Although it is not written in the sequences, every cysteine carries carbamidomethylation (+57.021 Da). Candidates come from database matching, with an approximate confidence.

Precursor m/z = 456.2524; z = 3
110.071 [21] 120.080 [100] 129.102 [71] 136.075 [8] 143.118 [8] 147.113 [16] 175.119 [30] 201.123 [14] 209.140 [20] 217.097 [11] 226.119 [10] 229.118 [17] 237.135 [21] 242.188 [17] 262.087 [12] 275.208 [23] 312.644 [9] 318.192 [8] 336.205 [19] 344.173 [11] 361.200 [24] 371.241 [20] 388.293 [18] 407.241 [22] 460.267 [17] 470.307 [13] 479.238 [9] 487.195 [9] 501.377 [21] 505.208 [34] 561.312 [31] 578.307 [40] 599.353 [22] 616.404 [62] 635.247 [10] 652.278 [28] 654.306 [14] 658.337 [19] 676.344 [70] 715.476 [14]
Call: DKTCFVDLLKK
ID confidence: 0.99
Mods: only the fixed ones | Theoretical neutral mass: 1365.7326 Da | Precursor error: +2.0 ppm | Backbone bonds with an ion: 7 of 10 | From protein: IMC sub-compartment protein ISP1 (ISP1, A0A125YZB4) | Taxon: Toxoplasma gondii | Stretches of unproven order: D1-C4
Fragment annotation: imm(F) 120.080, y1-H2O+ 129.102, y1+ 147.113, b2-H2O+ 226.119, y2+ 275.208, y3+ 388.293, b4-H2O+ 487.195, y4+ 501.377, b4+ 505.208, y5+ 616.404, b5-NH3+ 635.247, b5+ 652.278, y6+ 715.476
Likely interfering peptide: HVVANGLDTVWR (3+), giving y1+ 175.119, b2+ 237.135, b3+ 336.205, y2+ 361.200, b4+ 407.241, y3+ 460.267, y4+ 561.312, b6+ 578.307, y5+ 676.344

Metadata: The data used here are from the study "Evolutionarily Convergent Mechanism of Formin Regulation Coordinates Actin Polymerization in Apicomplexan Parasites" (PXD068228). The material is from Toxoplasma gondii ME49. Sample details: strain: ME49; extract: in-gel tryptic digest. For digestion, trypsin was used. Instrument | Orbitrap Eclipse.